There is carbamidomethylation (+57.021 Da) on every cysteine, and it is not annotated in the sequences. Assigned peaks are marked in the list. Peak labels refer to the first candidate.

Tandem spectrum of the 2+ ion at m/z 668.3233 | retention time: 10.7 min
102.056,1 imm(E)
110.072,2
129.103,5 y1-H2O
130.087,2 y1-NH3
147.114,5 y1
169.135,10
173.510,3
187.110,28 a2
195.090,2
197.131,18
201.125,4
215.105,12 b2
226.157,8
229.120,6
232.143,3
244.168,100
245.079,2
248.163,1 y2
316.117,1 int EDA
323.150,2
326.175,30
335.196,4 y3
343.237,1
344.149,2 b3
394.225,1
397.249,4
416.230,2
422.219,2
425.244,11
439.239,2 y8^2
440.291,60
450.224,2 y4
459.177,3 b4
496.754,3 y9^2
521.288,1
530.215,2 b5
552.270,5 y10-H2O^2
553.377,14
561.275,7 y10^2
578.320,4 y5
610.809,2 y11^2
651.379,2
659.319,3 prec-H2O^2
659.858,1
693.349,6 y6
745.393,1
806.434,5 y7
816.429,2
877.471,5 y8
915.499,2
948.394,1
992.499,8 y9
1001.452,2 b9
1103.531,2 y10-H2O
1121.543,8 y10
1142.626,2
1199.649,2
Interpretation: DVEDALDKDSTK - 0.99
Modifications: none
Calculated mass: 1334.6202 Da
Intensity explained: 30%
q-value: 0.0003
Source protein: Fatty acid synthase subunit alpha (FAS2, P19097)
Protein positions: 600-611
Protein's organism: Saccharomyces cerevisiae
Observed mass: 1334.632 Da
Residues whose order the peaks leave open: none

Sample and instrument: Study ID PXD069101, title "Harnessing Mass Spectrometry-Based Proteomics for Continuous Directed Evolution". Origin (species): Saccharomyces cerevisiae. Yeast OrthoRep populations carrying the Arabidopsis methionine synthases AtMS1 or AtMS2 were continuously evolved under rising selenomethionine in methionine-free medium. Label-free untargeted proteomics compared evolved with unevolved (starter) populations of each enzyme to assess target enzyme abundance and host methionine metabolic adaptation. Experimental condition: method: nano C18 LC, Orbitrap Fusion DDA, label-free. Proteolytic enzyme: trypsin. Fragmentation type: HCD.